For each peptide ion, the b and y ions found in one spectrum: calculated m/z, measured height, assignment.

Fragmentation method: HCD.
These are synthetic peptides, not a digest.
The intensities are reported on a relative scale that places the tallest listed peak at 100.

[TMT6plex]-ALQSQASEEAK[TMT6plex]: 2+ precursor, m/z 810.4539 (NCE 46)
301.207	100	b1
376.276	26	y1
414.291	47	b2
447.313	19	y2
542.350	38	b3
576.355	10	y3
629.382	13	b4
705.398	3	y4
757.441	14	b5
792.430	8	y5
828.478	7	b6
863.467	6	y6
915.510	5	b7
991.526	1	y7
1044.552	2	b8
1078.558	3	y8
1173.595	2	b9

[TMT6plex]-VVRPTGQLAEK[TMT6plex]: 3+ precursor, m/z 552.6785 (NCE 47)
329.239	100	b1
376.276	99	y1
420.269	11	b6(2+)
428.307	61	b2
484.298	37	b7(2+)
505.318	62	y2
540.840	21	b8(2+)
576.355	99	y3
584.408	13	b3
640.880	13	b10(2+)
689.440	22	y4
839.530	13	b6
874.520	8	y6
967.589	13	b7
975.567	8	y7
1072.620	13	y8
1327.790	9	y10

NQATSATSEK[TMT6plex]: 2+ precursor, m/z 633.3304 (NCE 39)
243.109	100	b2
314.146	54	b3
376.276	47	y1
415.194	6	b4
505.318	28	y2
592.350	65	y3
693.398	73	y4
764.435	46	y5
851.467	60	y6
952.515	55	y7
1023.552	37	y8

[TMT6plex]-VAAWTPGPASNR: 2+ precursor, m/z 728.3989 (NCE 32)
175.119	16	y1
289.162	4	y2
329.239	75	b1
400.276	43	b2
471.313	54	b3
544.284	6	y5
601.305	7	y6
657.392	41	b4
698.358	81	y7
758.440	85	b5
799.406	38	y8
912.514	9	b7
985.485	44	y9
1056.522	36	y10
1127.559	100	y11

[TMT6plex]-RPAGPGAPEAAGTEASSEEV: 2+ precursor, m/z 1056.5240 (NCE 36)
118.086	7	y1
247.129	7	y2
386.271	40	b1
554.361	9	b3
567.317	19	b10(2+)
602.835	26	b11(2+)
611.383	12	b4
631.346	24	b12(2+)
681.870	35	b13(2+)
746.391	100	b14(2+)
765.457	6	b6
781.910	72	b15(2+)
825.426	44	b16(2+)
836.494	35	b7
868.942	21	b17(2+)
933.463	46	b18(2+)
997.984	39	b19(2+)
1062.589	27	b9
1133.626	11	b10
1204.664	18	b11
1261.685	11	b12
1276.554	6	y13
1362.733	5	b13
1491.775	16	b14
1562.812	7	b15

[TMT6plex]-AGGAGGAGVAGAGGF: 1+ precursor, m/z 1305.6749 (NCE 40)
166.086	10	y1
223.108	7	y2
280.129	4	y3
301.207	56	b1
351.166	1	y4
358.229	39	b2
415.250	71	b3
486.287	46	b4
543.309	48	b5
600.330	77	b6
671.367	61	b7
728.389	100	b8
827.457	25	b9
898.494	11	b10
955.516	7	b11
1026.553	1	b12

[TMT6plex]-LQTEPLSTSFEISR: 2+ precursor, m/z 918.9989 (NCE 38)
175.119	47	y1
262.151	15	y2
343.254	100	b1
375.235	41	y3
471.313	69	b2
504.278	7	y4
572.361	31	b3
633.322	1	y11(2+)
651.346	6	y5
701.403	78	b4
738.378	8	y6
798.456	6	b5
839.426	6	y7
911.540	15	b6
926.458	10	y8
998.572	6	b7
1039.542	4	y9
1099.620	3	b8
1136.595	61	y10
1186.652	4	b9
1265.637	9	y11
1333.720	2	b10
1366.685	15	y12
1462.763	5	b11
1494.743	12	y13
1662.879	3	b13

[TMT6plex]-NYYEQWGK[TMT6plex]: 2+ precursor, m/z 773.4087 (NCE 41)
344.213	100	b1
376.276	34	y1
433.297	68	y2
507.276	73	b2
619.377	57	y3
670.340	39	b3
747.435	29	y4
799.382	63	b4
876.478	16	y5
927.441	55	b5
1039.541	17	y6

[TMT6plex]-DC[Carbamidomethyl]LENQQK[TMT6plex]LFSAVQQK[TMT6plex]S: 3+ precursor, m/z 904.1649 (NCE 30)
345.197	43	b1
463.308	26	y2
505.228	14	b2
591.366	27	y3
618.312	9	b3
719.425	43	y4
737.890	90	b8(2+)
747.354	26	b4
794.432	100	b9(2+)
797.490	18	y10(2+)
818.493	29	y5
861.397	10	b5
861.519	11	y11(2+)
867.966	81	b10(2+)
889.530	34	y6
911.482	47	b11(2+)
925.549	10	y12(2+)
947.001	46	b12(2+)
976.562	44	y7
982.570	42	y13(2+)
989.456	10	b6
996.535	35	b13(2+)
1047.091	15	y14(2+)
1060.564	21	b14(2+)
1103.633	8	y15(2+)
1117.515	9	b7
1123.631	31	y8
1124.594	24	b15(2+)
1183.649	21	y16(2+)
1236.715	15	y9

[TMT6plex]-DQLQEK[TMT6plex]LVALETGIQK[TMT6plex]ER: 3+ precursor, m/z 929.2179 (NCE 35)
175.119	68	y1
304.162	7	y2
331.213	3	y3(2+)
345.197	89	b1
395.243	4	y4(2+)
451.785	2	y5(2+)
473.256	49	b2
480.295	5	y6(2+)
530.819	28	y7(2+)
586.340	29	b3
595.341	4	y8(2+)
600.853	89	b6(2+)
651.883	6	y9(2+)
657.395	100	b7(2+)
661.419	10	y3
687.401	8	y10(2+)
706.929	87	b8(2+)
714.398	26	b4
736.935	3	y11(2+)
742.448	69	b9(2+)
789.478	10	y4
793.477	2	y12(2+)
798.990	25	b10(2+)
843.441	25	b5
863.511	27	b11(2+)
902.562	5	y5
914.035	10	b12(2+)
942.546	11	b13(2+)
959.584	18	y6
972.106	18	y13(2+)
999.088	3	b14(2+)
1036.628	6	y14(2+)
1060.631	29	y7
1063.117	3	b15(2+)
1100.657	13	y15(2+)
1157.199	8	y16(2+)
1189.674	24	y8
1200.699	6	b6
1221.228	13	y17(2+)
1302.758	23	y9
1306.267	24	b17(2+)
1313.783	9	b7
1373.795	35	y10
1412.851	8	b8
1472.863	17	y11
1483.888	3	b9
1585.948	10	y12